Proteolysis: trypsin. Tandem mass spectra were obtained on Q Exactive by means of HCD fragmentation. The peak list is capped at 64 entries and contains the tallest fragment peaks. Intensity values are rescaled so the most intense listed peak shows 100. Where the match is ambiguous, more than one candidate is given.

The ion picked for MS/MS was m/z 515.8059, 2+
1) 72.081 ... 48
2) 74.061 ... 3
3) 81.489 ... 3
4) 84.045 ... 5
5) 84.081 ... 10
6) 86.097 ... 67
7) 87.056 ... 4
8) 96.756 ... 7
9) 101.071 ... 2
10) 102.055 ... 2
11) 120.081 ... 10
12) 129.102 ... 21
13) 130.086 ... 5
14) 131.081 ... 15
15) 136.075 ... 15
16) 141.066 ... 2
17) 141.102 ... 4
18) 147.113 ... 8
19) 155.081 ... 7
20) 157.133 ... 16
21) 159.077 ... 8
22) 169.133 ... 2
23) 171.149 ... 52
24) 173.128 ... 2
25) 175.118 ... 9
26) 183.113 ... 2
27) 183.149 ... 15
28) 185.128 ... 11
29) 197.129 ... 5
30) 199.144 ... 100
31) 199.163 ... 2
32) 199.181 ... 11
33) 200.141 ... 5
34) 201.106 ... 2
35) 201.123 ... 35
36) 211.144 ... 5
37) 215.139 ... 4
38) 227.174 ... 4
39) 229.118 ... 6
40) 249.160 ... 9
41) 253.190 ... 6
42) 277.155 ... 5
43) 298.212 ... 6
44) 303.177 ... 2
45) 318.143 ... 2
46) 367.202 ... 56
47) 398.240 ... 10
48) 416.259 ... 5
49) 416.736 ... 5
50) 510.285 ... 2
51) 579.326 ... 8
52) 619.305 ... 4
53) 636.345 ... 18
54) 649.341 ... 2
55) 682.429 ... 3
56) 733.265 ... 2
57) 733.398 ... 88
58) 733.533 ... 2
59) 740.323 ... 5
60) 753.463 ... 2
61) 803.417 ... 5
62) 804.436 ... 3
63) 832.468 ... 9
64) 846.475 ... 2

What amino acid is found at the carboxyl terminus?
Arginine, symbol R.

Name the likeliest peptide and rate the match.
VVVPGYIGAR
Probability correct: 99%

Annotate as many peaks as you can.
{"72.081": "immonium V", "86.097": "immonium L/I", "136.075": "immonium Y", "155.081": "internal PG", "169.133": "internal VP-28", "171.149": "a2", "175.118": "y1", "197.129": "internal VP", "199.144": "b2", "249.160": "internal YI-28", "277.155": "internal YI", "298.212": "b3", "303.177": "y3", "318.143": "internal PGY", "367.202": "y7^2", "416.259": "y4", "416.736": "y8^2", "579.326": "y5", "636.345": "y6", "733.398": "y7", "832.468": "y8"}

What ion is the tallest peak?
m/z 199.144 represents b2, namely the first 2 residues (VV), charge 1+.

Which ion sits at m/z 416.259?
It is y4 at m/z 416.259: the last 4 residues (IGAR), charge 1+.